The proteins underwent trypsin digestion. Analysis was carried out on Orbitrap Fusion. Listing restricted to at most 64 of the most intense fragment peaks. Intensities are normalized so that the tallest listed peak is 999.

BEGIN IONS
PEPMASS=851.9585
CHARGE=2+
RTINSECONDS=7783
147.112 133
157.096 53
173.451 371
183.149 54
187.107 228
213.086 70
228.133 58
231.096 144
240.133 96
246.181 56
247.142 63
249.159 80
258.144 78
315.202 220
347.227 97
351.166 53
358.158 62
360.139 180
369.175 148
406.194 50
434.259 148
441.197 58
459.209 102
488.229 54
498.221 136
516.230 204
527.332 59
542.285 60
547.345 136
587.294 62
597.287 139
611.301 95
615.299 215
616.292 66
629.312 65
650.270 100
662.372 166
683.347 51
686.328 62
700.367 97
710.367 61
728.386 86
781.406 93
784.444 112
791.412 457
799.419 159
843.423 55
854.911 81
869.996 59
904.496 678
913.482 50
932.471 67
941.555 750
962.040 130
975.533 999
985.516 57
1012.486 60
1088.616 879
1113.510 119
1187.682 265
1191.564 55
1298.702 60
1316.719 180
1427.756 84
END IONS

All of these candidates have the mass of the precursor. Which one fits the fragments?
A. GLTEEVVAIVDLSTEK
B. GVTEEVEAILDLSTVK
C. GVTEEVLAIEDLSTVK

Answer: C
The counts of b and y ions that match are 8 for A, 13 for B and 18 for C.

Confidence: firm
Peaks accounted for: y9 975.53; y10 1088.62; y8 904.50; y7 791.41; y11 1187.68; b6 615.30; b5 516.23; internal TEE 360.14; y12 1316.72; y6 662.37; b8 799.42; b4-H2O 369.18; y4 434.26; internal TE 231.10; b6-H2O 597.29; b5-H2O 498.22; y5 547.35; y1 147.11; internal VTEE 459.21; y3 347.23; b3-H2O 240.13; b8-H2O 781.41; b7 728.39; y13-H2O 1427.76; b3 258.14; internal TE-H2O 213.09; internal EEV 358.16; b7-H2O 710.37; y12-H2O 1298.70; y2 246.18; b2 157.10